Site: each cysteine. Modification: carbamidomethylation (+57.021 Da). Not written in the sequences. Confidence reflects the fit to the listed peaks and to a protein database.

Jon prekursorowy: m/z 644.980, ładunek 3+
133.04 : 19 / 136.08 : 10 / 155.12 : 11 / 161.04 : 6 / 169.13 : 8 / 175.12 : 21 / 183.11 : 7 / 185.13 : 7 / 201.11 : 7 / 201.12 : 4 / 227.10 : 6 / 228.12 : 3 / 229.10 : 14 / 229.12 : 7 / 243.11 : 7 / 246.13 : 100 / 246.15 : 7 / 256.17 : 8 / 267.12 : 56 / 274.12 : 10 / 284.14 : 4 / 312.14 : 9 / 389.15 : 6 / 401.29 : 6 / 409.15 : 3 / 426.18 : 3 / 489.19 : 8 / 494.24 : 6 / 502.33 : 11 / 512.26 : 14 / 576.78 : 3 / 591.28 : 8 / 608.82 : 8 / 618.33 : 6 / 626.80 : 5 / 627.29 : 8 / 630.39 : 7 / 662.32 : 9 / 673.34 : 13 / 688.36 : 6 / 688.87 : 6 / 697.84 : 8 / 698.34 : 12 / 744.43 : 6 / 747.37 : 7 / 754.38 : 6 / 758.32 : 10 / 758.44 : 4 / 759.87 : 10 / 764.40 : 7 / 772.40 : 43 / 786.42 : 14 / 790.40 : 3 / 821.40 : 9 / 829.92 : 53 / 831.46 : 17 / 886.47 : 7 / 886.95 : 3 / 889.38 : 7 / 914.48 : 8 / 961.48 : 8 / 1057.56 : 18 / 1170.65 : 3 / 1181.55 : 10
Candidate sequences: {"CLDGCRLPESNQTLLR isolated at M+1": 0.90}
Mods: only the fixed ones; Molecular formula: C78H134N26O27S2; Calculated mass: 1930.9353 Da; Backbone bonds with an ion: 11 of 15; Observed mass: 1931.918 Da (M+1 peak); Residues the ladder does not order: G4-R6, P8-E9
Labelled peaks: 175.12 y1, 401.29 y3, 502.33 y4, 630.39 y5, 744.43 y6, 831.46 y7, 1057.56 y9, 1170.65 y10, 772.40 y13++, 829.92 y14++, 886.47 y15++, 274.12 b2, 389.15 b3, 821.40 y14-NH3++, 133.04 a1, 246.13 a2, 201.12 int. LD-CO, 227.10 int. PE, 229.12 int. LD, 243.11 int. NQ, 489.19 int. DGCR

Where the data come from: Sample from Homo sapiens. HEK cells SILAC-labelled and pulsed with azidohomoalanine; newly synthesized proteins enriched by click chemistry (BONCAT) or whole lysate used; tryptic peptides fractionated by HILIC; LC-MS/MS on Q Exactive. Recorded for this sample: material: cultured cells; fraction: HILIC fraction 12. enzyme=trypsin. Spectra were acquired by HCD fragmentation.